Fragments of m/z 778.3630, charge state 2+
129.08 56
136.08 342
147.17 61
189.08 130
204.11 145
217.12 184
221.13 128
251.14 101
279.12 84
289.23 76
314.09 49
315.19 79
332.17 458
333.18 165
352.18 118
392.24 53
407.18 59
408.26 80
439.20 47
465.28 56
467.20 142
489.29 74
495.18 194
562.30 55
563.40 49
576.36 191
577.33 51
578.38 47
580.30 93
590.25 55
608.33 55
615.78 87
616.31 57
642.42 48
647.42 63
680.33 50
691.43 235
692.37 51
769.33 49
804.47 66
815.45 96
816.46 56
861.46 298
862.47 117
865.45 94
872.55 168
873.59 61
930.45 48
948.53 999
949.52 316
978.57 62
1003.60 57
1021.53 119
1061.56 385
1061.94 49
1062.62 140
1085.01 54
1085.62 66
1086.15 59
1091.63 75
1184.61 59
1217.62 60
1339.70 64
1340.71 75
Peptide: SEDYLSGIDSGVEGK
Conf.: 99%
Elemental formula: C65H102N16O28 | Mass error: +4.2 ppm | Explained intensity: 67% | Bonds covered: 12 of 14 | Protein's organism: Nitrosopumilus maritimus
Fragment matches: 129.08 y1-H2O+, 136.08 immonium Y, 147.17 y1+, 189.08 a2+, 204.11 y2+, 217.12 b2+, 314.09 b3-H2O+, 315.19 y3-H2O+, 332.17 b3+, 333.18 y3+, 467.20 a4+, 489.29 y5+, 495.18 b4+, 576.36 y6+, 577.33 y6+ isotope, 580.30 a5+, 590.25 b5-H2O+, 608.33 b5+, 691.43 y7+, 692.37 y7+ isotope, 804.47 y8+, 861.46 y9+, 862.47 y9+ isotope, 865.45 b8+, 930.45 y10-H2O+, 948.53 y10+, 949.52 y10+ isotope, 1061.56 y11+, 1339.70 y13+

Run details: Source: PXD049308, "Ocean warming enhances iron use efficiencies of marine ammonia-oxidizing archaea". Derived from Nitrosopumilus maritimus SCM1. Digested with trypsin. The instrument in this experiment was Orbitrap Fusion. Expect fragment mass errors of up to 0.5 m/z.